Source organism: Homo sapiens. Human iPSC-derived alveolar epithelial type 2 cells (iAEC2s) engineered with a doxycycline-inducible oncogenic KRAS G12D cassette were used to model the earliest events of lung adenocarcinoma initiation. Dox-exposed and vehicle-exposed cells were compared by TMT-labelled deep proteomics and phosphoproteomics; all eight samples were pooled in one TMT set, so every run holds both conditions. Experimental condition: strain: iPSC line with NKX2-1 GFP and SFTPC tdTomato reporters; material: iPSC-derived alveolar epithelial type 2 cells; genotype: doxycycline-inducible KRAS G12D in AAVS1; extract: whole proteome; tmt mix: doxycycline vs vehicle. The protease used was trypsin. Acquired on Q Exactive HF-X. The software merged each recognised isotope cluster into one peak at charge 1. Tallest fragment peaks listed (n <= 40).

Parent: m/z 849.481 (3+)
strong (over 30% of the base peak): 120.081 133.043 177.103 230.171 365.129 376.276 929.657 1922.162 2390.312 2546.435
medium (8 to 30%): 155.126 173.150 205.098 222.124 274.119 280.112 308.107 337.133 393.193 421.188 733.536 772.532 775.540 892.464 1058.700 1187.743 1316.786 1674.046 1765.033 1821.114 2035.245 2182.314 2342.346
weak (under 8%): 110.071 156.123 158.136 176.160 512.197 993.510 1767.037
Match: GFC(cam)FITFK(tmt)EEEPVK(tmt)K(tmt) 99%
Modifications: carbamidomethylation on C3, a TMT 6/10/11-plex tag on K8, a TMT 6/10/11-plex tag on K14 and a TMT 6/10/11-plex tag on K15 | Calculated mass: 2545.4223 Da | Protein: Heterogeneous nuclear ribonucleoprotein D0 (HNRNPD, Q14103) | Protein positions: 224-238 | Species: Homo sapiens | Precursor neutral mass: 2545.421 Da | Order not shown by the fragments: G1-F2, P12-V13
Interpreted peaks:
120.081 → immonium F
133.043 → immonium C(cam)
177.103 → a_2
205.098 → b_2
230.171 → cleaved tag
280.112 → internal FC(cam)-CO
308.107 → internal FC(cam)
337.133 → a_3
365.129 → b_3
376.276 → y_1
421.188 → internal C(cam)FI
512.197 → b_4
733.536 → y_2
929.657 → y_4
1058.700 → y_5
1187.743 → y_6
1316.786 → y_7
1674.046 → y_8
1821.114 → y_9
1922.162 → y_10
2035.245 → y_11
2182.314 → y_12
2342.346 → y_13
2546.435 → prec